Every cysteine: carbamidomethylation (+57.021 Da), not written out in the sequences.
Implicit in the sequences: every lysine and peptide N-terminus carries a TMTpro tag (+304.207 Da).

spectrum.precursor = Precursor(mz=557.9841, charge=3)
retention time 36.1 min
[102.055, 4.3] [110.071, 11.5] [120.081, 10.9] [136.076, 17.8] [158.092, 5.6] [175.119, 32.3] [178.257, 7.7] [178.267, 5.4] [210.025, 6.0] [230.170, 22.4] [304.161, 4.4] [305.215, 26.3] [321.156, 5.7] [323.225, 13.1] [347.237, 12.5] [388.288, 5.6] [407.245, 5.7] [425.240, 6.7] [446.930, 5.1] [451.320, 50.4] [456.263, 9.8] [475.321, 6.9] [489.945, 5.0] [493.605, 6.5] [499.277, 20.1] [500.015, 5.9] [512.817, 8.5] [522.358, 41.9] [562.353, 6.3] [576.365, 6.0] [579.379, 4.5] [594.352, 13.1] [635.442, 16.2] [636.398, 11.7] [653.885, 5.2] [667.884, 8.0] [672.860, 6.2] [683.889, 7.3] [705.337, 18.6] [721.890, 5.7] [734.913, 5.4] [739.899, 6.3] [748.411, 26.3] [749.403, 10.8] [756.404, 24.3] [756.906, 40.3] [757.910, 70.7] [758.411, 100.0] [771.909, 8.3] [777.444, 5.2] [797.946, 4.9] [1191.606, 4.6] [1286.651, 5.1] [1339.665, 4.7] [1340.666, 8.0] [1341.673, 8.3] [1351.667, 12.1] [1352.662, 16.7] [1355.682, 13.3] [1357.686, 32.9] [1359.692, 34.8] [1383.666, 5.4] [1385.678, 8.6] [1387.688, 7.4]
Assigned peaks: y1 175.119 | y5 705.337 | b4(2+) 512.817 | b5(2+) 594.352 | b6(2+) 667.884 | y1-NH3 158.092 | y2-NH3 321.156 | imm. E 102.055 | imm. F 120.081 | imm. Y 136.076 | cleaved tag 305.215
Proposed peptide: TKEGYFYR
Confidence: 90%
PTMs: only the fixed ones
Formula: C66[13C]14H120N14[15N]4O20
Monoisotopic mass: 1670.9277 Da
Share of listed intensity explained: 16%
Bonds covered: 5 of 7

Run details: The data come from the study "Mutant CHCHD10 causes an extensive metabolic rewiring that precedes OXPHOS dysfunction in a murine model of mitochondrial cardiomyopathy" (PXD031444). Source organism: Mus musculus. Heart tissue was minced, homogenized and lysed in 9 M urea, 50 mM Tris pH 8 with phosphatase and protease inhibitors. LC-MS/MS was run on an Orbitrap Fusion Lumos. Recorded for this sample: material: heart. Digest: trypsin. Recorded with HCD fragmentation (instrument: Orbitrap Fusion Lumos).